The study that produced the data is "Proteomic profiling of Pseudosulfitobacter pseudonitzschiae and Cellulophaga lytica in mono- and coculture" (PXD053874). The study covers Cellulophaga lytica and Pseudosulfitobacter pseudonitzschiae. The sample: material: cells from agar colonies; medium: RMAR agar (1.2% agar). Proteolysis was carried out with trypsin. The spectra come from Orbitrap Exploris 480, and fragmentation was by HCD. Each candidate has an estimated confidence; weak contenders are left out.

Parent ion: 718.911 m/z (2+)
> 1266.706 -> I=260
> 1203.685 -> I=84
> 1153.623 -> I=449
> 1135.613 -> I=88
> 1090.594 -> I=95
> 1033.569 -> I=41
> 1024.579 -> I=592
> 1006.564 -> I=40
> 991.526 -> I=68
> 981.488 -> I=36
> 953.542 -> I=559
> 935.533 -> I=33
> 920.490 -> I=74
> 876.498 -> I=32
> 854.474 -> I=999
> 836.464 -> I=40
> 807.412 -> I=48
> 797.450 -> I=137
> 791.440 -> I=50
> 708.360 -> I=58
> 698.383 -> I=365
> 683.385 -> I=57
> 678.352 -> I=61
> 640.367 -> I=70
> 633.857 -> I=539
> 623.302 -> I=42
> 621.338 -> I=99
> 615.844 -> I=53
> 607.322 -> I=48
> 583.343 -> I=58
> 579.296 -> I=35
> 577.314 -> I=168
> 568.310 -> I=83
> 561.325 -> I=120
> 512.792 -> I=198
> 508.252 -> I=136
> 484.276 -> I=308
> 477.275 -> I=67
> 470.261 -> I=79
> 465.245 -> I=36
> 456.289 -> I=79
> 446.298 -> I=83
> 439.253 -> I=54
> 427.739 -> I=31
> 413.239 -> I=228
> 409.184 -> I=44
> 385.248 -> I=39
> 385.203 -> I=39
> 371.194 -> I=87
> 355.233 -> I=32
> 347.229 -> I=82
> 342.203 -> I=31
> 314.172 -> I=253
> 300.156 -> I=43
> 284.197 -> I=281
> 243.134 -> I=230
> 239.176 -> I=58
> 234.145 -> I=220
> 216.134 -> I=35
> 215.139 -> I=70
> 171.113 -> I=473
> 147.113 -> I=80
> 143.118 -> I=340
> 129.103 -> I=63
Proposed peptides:
1) AVLEAVGVHDVLSK [confident, 99%]
PTMs: none
Calculated monoisotopic mass: 1435.8035 Da
Share of listed intensity explained: 87%
Bonds covered: 13 of 13
From protein: Small ribosomal subunit protein uS5 (rpsE, F0RF09)
Peak annotations: 147.113 [y1+], 234.145 [y2+], 347.229 [y3+], 446.298 [y4+], 561.325 [y5+], 698.383 [y6+], 797.450 [y7+], 854.474 [y8+], 427.739 [y8++], 953.542 [y9+], 477.275 [y9++], 1024.579 [y10+], 512.792 [y10++], 1153.623 [y11+], 577.314 [y11++], 1266.706 [y12+], 633.857 [y12++], 683.385 [y13++], 171.113 [b2+], 284.197 [b3+], 413.239 [b4+], 484.276 [b5+], 583.343 [b6+], 640.367 [b7+], 876.498 [b9+], 991.526 [b10+], 1090.594 [b11+], 1203.685 [b12+], 129.103 [y1-H2O+], 216.134 [y2-H2O+], 836.464 [y8-H2O+], 935.533 [y9-H2O+], 1006.564 [y10-H2O+], 1135.613 [y11-H2O+], 568.310 [y11-H2O++], 143.118 [a2+], 385.248 [a4+], 215.139 [internal-LE-CO], 243.134 [internal-LE], 300.156 [internal-EAV], 314.172 [internal-LEA], 342.203 [internal-VLE], 409.184 [internal-GVHD], 465.245 [internal-HDVL]